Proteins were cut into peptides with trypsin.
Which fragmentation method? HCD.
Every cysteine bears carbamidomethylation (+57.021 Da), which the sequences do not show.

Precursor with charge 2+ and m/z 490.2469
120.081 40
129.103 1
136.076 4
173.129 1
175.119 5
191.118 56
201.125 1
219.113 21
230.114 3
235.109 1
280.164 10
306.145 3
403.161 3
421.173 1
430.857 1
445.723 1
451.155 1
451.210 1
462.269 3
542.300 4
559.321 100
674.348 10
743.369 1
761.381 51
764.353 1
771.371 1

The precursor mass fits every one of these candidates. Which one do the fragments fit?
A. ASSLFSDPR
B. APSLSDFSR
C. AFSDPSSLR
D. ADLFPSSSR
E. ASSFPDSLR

C, which is AFSDPSSLR.

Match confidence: 0.99
Peak annotations: 559.321 y5; 191.118 a2; 761.381 y7; 120.081 imm(F); 219.113 b2; 674.348 y6; 280.164 y5++; 175.119 y1; 542.300 y5-NH3; 306.145 b3; 462.269 y4; 403.161 b4-H2O; 445.723 y8-H2O++; 421.173 b4; 235.109 int. FS; 201.125 int. SL; 173.129 int. SL-CO; 743.369 y7-H2O